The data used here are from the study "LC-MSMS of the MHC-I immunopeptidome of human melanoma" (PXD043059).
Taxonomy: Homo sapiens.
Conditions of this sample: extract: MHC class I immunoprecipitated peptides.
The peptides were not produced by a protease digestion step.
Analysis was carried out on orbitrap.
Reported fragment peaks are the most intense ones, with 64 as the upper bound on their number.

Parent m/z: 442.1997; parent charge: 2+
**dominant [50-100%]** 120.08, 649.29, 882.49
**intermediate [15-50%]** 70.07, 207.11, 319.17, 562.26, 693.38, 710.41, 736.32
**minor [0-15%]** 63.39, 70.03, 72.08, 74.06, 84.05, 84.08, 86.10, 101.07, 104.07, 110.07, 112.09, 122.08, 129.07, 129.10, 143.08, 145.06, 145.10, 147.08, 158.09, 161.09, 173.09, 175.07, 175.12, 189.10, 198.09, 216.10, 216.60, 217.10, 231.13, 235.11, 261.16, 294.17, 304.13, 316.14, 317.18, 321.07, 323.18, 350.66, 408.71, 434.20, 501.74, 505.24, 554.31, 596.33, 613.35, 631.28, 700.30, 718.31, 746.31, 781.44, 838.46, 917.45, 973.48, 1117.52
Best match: FSSGADGSR
P(correct): 0.99
Competing matches: none found
Formula: C35H54N12O15
Calculated mass: 882.3832 Da
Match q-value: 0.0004
Organism: Homo sapiens
Fragment matches:
y1 175.12
y3 319.17
y4 434.20
y5 505.24
y6 562.26
y7 649.29
y8 736.32
b2 235.11
y1-NH3 158.09
y7-H2O 631.28
y7-H2O 2+ 316.14
y8-H2O 718.31
b2-H2O 217.10
b3-H2O 304.13
a2 207.11
int(GA-CO) 101.07
int(GA) 129.07
int(SG) 145.06
int(SS-CO) 147.08
int(SS) 175.07
int(SGA-H2O) 198.09
int(SGA) 216.10
immonium R-NH3 112.09
immonium F 120.08